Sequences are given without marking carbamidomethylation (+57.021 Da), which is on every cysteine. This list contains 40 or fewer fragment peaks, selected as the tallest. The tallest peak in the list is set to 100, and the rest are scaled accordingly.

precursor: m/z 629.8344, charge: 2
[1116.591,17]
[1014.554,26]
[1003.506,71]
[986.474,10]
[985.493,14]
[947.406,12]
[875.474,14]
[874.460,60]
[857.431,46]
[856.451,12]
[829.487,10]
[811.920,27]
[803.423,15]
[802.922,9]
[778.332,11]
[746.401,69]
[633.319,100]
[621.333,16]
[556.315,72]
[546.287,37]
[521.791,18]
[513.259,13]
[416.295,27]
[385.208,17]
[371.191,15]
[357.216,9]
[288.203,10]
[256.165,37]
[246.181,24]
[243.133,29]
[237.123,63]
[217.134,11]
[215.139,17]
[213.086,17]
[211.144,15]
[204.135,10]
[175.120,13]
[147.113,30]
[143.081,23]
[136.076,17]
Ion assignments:
y1 147.113
y2 246.181
y5 546.287
y6 633.319
y7 746.401
y8 874.460
y9 1003.506
y10 1116.591
b2 143.081
b3 256.165
b4 385.208
b5 513.259
y8-H2O 856.451
y8-NH3 857.431
y9-H2O 985.493
y9-NH3 986.474
internal LE-CO 215.139
internal LE 243.133
internal LEQ 371.191
Candidate: AALEQLSGQDVK, very strong
Calculated monoisotopic mass: 1257.6565 Da
Precursor error: -1.8 ppm
Intensity explained: 60%
Cleavages seen: 8 of 11
From protein: Nuclear autoantigenic sperm protein (Nasp, A0A8C2QDE0)
Position in protein: 326-337
Taxon: Cricetulus griseus
Precursor neutral mass: 1257.654 Da
Residues whose order the peaks leave open: G8-D10

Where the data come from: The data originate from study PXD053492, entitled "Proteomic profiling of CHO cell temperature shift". Sampled organism(s): Cricetulus griseus. Experimental condition: strain: CHO-K1 (monoclonal antibody producing); material: cells; medium: SFM-II; treatment: 37 °C (no shift). enzyme=trypsin. Acquisition details: instrument Orbitrap Eclipse, fragmentation HCD.